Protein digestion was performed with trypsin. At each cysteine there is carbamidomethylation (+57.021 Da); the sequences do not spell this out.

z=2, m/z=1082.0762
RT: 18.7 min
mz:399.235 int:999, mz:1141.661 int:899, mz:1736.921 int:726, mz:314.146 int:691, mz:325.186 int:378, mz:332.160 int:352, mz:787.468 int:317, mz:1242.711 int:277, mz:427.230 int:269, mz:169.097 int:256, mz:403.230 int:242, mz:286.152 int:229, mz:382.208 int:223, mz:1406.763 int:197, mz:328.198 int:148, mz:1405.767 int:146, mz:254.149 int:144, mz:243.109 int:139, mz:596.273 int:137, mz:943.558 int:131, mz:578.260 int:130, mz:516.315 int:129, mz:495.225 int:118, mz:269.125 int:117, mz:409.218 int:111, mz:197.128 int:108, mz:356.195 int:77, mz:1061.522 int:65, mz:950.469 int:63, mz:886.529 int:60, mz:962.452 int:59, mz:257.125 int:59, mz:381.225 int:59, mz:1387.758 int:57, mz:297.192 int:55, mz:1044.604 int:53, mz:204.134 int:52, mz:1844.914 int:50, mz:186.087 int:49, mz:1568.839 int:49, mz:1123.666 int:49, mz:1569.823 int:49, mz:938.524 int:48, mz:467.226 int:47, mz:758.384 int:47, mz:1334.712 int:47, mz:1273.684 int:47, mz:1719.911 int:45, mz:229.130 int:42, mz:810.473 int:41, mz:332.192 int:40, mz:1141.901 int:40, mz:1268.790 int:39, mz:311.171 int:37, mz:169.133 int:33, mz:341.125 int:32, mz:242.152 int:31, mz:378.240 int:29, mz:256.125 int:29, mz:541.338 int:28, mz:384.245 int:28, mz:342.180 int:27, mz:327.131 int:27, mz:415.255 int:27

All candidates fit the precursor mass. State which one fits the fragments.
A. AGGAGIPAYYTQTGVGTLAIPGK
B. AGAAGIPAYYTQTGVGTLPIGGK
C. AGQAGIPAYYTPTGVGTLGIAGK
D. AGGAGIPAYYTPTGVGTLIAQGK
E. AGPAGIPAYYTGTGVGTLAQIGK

D, which is AGGAGIPAYYTPTGVGTLIAQGK. How many b and y ions does each candidate match? 11 for A, 1 for B, 4 for C, 18 for D and 6 for E.

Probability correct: 99%
Annotation: 204.134 y2, 332.192 y3, 403.230 y4, 516.315 y5, 787.468 y8, 886.529 y9, 943.558 y10, 1044.604 y11, 1141.661 y12, 1242.711 y13, 1405.767 y14, 1568.839 y15, 1736.921 y17, 186.087 b3, 257.125 b4, 314.146 b5, 427.230 b6, 758.384 b9, 1387.758 y14-H2O, 409.218 b6-H2O, 229.130 a4, 286.152 a5, 399.235 a6, 169.097 int. PA, 242.152 int. AGI, 243.109 int. GGAG, 256.125 int. PTG, 327.131 int. YY, 332.160 int. PAY, 495.225 int. PAYY, 596.273 int. PAYYT, 1406.763 y14 isotope, 1569.823 y15 isotope